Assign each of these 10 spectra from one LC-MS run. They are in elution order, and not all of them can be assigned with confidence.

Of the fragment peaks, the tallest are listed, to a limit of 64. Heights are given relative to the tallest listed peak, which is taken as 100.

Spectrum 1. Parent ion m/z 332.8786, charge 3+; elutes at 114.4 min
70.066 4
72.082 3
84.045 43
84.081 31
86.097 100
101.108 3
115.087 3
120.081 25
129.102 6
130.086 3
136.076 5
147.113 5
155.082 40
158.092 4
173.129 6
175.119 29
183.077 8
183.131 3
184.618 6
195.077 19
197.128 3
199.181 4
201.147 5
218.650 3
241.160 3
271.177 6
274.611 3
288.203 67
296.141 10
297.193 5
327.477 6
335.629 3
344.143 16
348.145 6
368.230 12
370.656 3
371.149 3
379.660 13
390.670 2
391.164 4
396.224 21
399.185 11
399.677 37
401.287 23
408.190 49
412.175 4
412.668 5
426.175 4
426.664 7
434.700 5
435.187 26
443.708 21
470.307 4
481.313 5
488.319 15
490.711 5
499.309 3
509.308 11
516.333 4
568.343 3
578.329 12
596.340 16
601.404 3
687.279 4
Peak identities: nothing assigned
Best match: no reliable match

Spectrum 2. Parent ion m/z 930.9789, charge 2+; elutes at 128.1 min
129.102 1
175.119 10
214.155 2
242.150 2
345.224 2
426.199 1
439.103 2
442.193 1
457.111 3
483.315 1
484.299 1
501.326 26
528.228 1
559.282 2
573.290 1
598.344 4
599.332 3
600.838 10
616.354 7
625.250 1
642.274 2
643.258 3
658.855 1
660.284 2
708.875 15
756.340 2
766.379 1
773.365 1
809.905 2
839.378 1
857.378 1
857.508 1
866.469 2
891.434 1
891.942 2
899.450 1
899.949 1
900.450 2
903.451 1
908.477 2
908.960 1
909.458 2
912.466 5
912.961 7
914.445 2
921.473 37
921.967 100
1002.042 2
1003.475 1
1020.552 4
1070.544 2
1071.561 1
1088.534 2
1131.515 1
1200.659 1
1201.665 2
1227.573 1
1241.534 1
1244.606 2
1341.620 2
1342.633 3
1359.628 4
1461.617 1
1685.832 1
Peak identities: y1 at 175.119 | a2 at 214.155 | b2 at 242.150 | b4-H2O at 426.199 | y4-H2O at 483.315 | y4-NH3 at 484.299 | y4 at 501.326 | b5-NH3 at 528.228 | y5-NH3 at 599.332 | y10(2+) at 600.838 | y5 at 616.354 | b6-H2O at 642.274 | b6-NH3 at 643.258 | b6 at 660.284 | y12(2+) at 708.875 | b7-NH3 at 756.340 | b7 at 773.365 | y14(2+) at 809.905 | parent-H2O(2+) at 921.473 | parent-NH3(2+) at 921.967 | b10 at 1131.515 | y10 at 1200.659 | y10+i at 1201.665 | b11-NH3 at 1227.573 | b11 at 1244.606 | b12-H2O at 1341.620 | b12-H2O+i at 1342.633 | b12 at 1359.628 | b15 at 1685.832
Best match: QLSDTDITEQIN(deam)GLRR selected as M+1
Match probability: 90%
Elemental formula: C76H130N24O30

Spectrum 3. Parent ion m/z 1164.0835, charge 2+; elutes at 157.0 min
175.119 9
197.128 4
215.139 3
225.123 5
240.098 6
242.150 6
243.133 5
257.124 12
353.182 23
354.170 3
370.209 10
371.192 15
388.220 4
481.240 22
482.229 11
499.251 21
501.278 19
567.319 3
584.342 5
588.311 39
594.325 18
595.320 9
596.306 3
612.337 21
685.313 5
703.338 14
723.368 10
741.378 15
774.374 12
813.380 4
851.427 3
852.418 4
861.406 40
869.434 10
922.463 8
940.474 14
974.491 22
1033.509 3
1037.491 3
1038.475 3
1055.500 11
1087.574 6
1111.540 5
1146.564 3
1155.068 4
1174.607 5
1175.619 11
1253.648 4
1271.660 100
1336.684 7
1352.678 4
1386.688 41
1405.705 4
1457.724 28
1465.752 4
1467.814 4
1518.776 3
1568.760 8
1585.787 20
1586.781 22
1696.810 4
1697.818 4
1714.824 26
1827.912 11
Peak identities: y1 at 175.119 | a2 at 215.139 | b2-H2O at 225.123 | internal LQ at 242.150 | b2 at 243.133 | internal QQ at 257.124 | b3-H2O at 353.182 | b3-NH3 at 354.170 | internal LQQ at 370.209 | b3 at 371.192 | b4-H2O at 481.240 | b4-NH3 at 482.229 | b4 at 499.251 | y4 at 501.278 | a5 at 584.342 | y5 at 588.311 | b5-H2O at 594.325 | b5 at 612.337 | y6 at 703.338 | b6-H2O at 723.368 | b6 at 741.378 | y7 at 774.374 | b7-H2O at 851.427 | b7-NH3 at 852.418 | y8 at 861.406 | b7 at 869.434 | b8-H2O at 922.463 | b8 at 940.474 | y9 at 974.491 | y19-H2O(2+) at 1033.509 | b9-H2O at 1037.491 | b9-NH3 at 1038.475 | b9 at 1055.500 | y10 at 1087.574 | parent-NH3(2+) at 1155.068 | y11 at 1174.607 | y11+i at 1175.619 | y12-H2O at 1253.648 | y12 at 1271.660 | b12 at 1352.678 | y13 at 1386.688 | y14 at 1457.724 | b13 at 1465.752 | y15-NH3 at 1568.760 | y15 at 1585.787 | y15+i at 1586.781 | y16-H2O at 1696.810 | y16-H2O+i at 1697.818 | y16 at 1714.824 | y17 at 1827.912
Best match: ELQQLEQADPSLLSADSPTQR selected as M+1
Match probability: 99%
Elemental formula: C97H160N28O38

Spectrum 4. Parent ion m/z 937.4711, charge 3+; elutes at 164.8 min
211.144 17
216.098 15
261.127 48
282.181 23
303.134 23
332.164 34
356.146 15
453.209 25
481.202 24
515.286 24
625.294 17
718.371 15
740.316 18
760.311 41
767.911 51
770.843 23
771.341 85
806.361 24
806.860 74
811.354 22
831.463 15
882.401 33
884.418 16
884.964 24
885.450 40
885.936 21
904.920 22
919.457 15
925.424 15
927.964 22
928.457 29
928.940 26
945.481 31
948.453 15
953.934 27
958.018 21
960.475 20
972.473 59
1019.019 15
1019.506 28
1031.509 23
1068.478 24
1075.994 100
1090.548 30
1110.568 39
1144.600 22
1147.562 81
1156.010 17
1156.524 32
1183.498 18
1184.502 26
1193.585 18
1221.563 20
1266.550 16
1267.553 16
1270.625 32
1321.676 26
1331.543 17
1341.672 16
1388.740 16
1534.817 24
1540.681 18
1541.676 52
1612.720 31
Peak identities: y3-H2O at 216.098 | y6 at 515.286 | b13(2+) at 718.371 | b14(2+) at 767.911 | y10 at 919.457 | b17(2+) at 945.481 | b18(2+) at 1019.019 | b21(2+) at 1147.562 | b14 at 1534.817
Best match: LVLKDKPPEDGNEVPEEFAADPLAGAS selected as M+2
Match probability: 60%
Also possible: something unlisted (40%)

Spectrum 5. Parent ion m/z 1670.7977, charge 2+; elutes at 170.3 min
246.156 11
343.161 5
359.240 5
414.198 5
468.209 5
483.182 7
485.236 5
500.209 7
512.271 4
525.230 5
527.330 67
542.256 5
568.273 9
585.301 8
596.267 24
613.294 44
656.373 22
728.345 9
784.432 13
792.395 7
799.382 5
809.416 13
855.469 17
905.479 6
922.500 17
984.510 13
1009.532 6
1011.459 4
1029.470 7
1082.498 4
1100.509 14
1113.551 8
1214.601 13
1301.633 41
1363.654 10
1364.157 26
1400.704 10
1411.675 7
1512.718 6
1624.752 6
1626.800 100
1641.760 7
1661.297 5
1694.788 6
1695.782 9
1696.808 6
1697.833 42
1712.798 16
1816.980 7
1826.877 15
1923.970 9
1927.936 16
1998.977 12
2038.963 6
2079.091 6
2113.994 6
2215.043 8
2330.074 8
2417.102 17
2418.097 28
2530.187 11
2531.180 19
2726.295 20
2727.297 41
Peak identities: y2 at 246.156 | internal DNL at 343.161 | y3 at 359.240 | b5-NH3 at 483.182 | b5 at 500.209 | internal PVLSD at 512.271 | y5 at 527.330 | a6 at 585.301 | b6-NH3 at 596.267 | b6 at 613.294 | y6 at 656.373 | y7 at 784.432 | b8-NH3 at 792.395 | b8 at 809.416 | y8 at 855.469 | b9-NH3 at 905.479 | b9 at 922.500 | y9 at 984.510 | b10 at 1009.532 | y10 at 1113.551 | y11 at 1214.601 | y12 at 1301.633 | y26(2+) at 1363.654 | y26(2+)+i at 1364.157 | y13 at 1400.704 | b14 at 1411.675 | b15 at 1512.718 | y15 at 1626.800 | b16 at 1641.760 | parent-NH3(2+) at 1661.297 | b17-H2O at 1694.788 | b17-NH3 at 1695.782 | y16 at 1697.833 | b17 at 1712.798 | y17 at 1826.877 | y18 at 1927.936 | y19 at 1998.977 | y20 at 2113.994 | y21 at 2215.043 | y22 at 2330.074 | y23 at 2417.102 | y23+i at 2418.097 | y24 at 2530.187 | y24+i at 2531.180 | y26 at 2726.295 | y26+i at 2727.297
Best match: AAQDNLPVLSDTDATEAPEVSTEEAQEPALAR selected as M+2
Match probability: 99%
Elemental formula: C139H224N38O57

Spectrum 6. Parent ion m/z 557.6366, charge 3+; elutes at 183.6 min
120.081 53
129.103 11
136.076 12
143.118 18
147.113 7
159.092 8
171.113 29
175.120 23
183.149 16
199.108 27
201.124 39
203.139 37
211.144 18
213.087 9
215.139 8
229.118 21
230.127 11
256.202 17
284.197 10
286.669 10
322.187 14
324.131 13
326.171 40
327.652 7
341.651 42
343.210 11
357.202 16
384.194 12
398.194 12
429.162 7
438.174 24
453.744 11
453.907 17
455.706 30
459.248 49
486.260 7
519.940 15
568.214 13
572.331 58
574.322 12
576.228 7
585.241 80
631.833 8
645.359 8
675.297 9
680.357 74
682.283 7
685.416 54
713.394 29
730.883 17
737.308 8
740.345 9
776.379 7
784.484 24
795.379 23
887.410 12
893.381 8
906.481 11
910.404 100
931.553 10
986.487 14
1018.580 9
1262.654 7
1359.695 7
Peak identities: imm. F at 120.081 | y1 at 175.120 | a2 at 183.149 | b2 at 211.144 | y3(2+) at 230.127 | a3 at 284.197 | y4(2+) at 286.669 | y2 at 322.187 | y5(2+) at 343.210 | internal PDES at 429.162 | y11(3+) at 453.907 | y3 at 459.248 | y13(3+) at 519.940 | y4 at 572.331 | y9(2+) at 574.322 | internal PDESF at 576.228 | y10(2+) at 631.833 | internal PDESFV at 675.297 | y11(2+) at 680.357 | y5 at 685.416 | y12(2+) at 730.883 | b7 at 740.345 | y6 at 784.484 | b8 at 887.410 | y7 at 931.553 | b9 at 986.487 | y8 at 1018.580 | y10 at 1262.654 | y11 at 1359.695
Best match: IPTPDESFVIIHFR
Match probability: 99%
Elemental formula: C79H119N19O21
Error: +3.1 ppm
Cleavage: one end was not made by the enzyme

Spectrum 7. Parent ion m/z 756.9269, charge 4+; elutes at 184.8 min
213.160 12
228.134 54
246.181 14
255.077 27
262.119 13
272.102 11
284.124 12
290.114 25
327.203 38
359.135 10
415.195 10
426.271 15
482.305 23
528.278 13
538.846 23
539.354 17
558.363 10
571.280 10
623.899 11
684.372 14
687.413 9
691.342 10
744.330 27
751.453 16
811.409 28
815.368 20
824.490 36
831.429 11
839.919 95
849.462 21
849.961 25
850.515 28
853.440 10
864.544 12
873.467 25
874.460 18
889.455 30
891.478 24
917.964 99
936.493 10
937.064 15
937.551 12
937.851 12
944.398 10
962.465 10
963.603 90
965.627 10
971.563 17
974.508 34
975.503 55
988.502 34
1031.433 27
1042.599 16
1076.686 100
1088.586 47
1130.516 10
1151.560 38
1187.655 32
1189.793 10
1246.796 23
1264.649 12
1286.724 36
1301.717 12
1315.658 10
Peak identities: b2 at 213.160 | y2 at 246.181 | internal IGVG at 327.203 | b9(2+) at 482.305 | b10(2+) at 538.846 | y6 at 558.363 | b12(2+) at 623.899 | y7 at 687.413 | b7 at 751.453 | y16(2+) at 811.409 | y17(2+) at 839.919 | b8 at 850.515 | y9 at 873.467 | y18(2+) at 889.455 | y19(2+) at 917.964 | b19(2+) at 937.064 | y28(3+) at 937.851 | b9 at 963.603 | y20(2+) at 974.508 | y10 at 988.502 | b10 at 1076.686 | y11 at 1151.560 | b12 at 1246.796 | y12 at 1264.649
Best match: VLLGRPDVLIIGVGGGDKIYN(deam)GEEAAAVVK selected as M+1
Match probability: 90%
Elemental formula: C136H227N35O42

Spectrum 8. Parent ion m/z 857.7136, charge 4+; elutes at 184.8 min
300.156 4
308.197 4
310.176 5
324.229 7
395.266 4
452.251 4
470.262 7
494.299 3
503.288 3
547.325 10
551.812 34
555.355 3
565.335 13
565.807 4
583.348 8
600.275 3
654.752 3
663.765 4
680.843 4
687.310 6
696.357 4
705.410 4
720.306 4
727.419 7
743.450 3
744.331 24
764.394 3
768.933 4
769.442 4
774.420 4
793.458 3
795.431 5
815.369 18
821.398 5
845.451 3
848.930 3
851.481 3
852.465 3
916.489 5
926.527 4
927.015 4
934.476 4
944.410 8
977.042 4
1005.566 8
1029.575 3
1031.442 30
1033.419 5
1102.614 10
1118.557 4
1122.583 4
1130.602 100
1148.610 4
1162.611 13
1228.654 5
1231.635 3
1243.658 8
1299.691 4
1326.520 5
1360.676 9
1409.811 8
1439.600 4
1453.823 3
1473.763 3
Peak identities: b3 at 300.156 | internal PPI at 308.197 | y2 at 310.176 | b5-H2O at 494.299 | y9(2+) at 503.288 | y10(2+) at 551.812 | internal PPIVGT at 565.335 | b12(2+) at 680.843 | y6 at 696.357 | y13(2+) at 705.410 | b7 at 764.394 | y7 at 795.431 | y17(2+) at 926.527 | y18(2+) at 977.042 | y9 at 1005.566 | y10 at 1102.614 | b10 at 1118.557 | b21(2+) at 1162.611 | b11 at 1231.635 | b12 at 1360.676 | y13 at 1409.811 | b13 at 1473.763
Best match: LADIVDHPQELEITGEQKPPIPPIVGTVEYK selected as M+2
Match probability: 90%
Elemental formula: C156H249N37O49

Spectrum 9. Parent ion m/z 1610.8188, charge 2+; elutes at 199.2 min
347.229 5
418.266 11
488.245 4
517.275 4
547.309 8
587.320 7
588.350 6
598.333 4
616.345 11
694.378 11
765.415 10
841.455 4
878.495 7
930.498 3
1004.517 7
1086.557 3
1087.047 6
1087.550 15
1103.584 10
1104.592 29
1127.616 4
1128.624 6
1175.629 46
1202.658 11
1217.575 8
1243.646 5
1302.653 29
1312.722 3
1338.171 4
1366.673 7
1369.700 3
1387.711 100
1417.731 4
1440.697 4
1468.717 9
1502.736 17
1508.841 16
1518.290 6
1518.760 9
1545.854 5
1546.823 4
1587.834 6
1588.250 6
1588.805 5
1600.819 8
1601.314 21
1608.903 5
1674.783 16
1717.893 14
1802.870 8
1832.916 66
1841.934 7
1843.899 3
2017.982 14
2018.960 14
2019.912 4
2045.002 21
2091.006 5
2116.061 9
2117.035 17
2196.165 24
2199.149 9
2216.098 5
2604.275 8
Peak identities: y3 at 347.229 | y4 at 418.266 | y5 at 547.309 | internal PQYVV at 587.320 | a7 at 588.350 | b7-H2O at 598.333 | b7 at 616.345 | y6 at 694.378 | y7 at 765.415 | b9 at 841.455 | y8 at 878.495 | b10 at 1004.517 | b11-NH3 at 1086.557 | b11 at 1103.584 | y10 at 1104.592 | y11 at 1175.629 | b12 at 1202.658 | y24(2+) at 1302.653 | y25(2+) at 1338.171 | y26(2+) at 1366.673 | y13-H2O at 1369.700 | y13 at 1387.711 | b14 at 1417.731 | y28(2+) at 1468.717 | y14 at 1502.736 | b15 at 1545.854 | parent-H2O(2+) at 1601.314 | y16 at 1674.783 | b17 at 1717.893 | y17 at 1802.870 | b18 at 1832.916 | y19 at 2017.982 | b20 at 2045.002 | y20 at 2117.035 | y21 at 2216.098 | y24 at 2604.275
Best match: LAVGFGAPQYVVSQKGDDPDAPELAFEASLK selected as M+1
Match probability: 99%
Elemental formula: C146H223N35O47

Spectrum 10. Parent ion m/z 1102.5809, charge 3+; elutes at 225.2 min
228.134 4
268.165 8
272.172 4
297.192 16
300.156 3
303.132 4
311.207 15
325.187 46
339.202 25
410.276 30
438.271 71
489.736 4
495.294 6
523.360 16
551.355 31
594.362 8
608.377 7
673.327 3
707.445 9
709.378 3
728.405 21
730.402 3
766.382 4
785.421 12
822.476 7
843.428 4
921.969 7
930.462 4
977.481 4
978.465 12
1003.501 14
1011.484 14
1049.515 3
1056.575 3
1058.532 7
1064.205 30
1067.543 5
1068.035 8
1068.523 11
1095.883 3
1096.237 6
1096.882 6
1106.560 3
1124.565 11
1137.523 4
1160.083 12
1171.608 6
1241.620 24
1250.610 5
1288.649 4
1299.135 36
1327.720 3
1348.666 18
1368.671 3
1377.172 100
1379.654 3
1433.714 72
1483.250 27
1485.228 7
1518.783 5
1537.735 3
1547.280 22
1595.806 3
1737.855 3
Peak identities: internal GAV at 228.134 | b3 at 268.165 | y2 at 272.172 | internal DAL at 300.156 | a4 at 311.207 | internal PGAV at 325.187 | b4 at 339.202 | a5 at 410.276 | b5 at 438.271 | internal PGAVIG at 495.294 | a6 at 523.360 | b6 at 551.355 | b7 at 608.377 | b8 at 707.445 | y7 at 728.405 | y14(2+) at 785.421 | b9 at 822.476 | y8 at 843.428 | y17(2+) at 921.969 | y9 at 930.462 | y18(2+) at 1003.501 | b11 at 1056.575 | y10 at 1058.532 | y30(3+) at 1064.205 | y20(2+) at 1124.565 | y21(2+) at 1160.083 | y11 at 1171.608 | y22(2+) at 1241.620 | b24(2+) at 1288.649 | y23(2+) at 1299.135 | y24(2+) at 1348.666 | y25-NH3(2+) at 1368.671 | y25(2+) at 1377.172 | y26(2+) at 1433.714 | y27(2+) at 1483.250 | b15 at 1518.783 | y29(2+) at 1547.280 | y30(2+) at 1595.806
Best match: LPGAVIGVDYALEYGTDRLEIQSDALTGNPR selected as M+2
Match probability: 90%
Elemental formula: C145H231N39O49

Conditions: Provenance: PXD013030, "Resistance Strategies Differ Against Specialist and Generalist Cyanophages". The peptides come from proteins digested with trypsin. Instrument used: Q Exactive. Fragmentation used: HCD.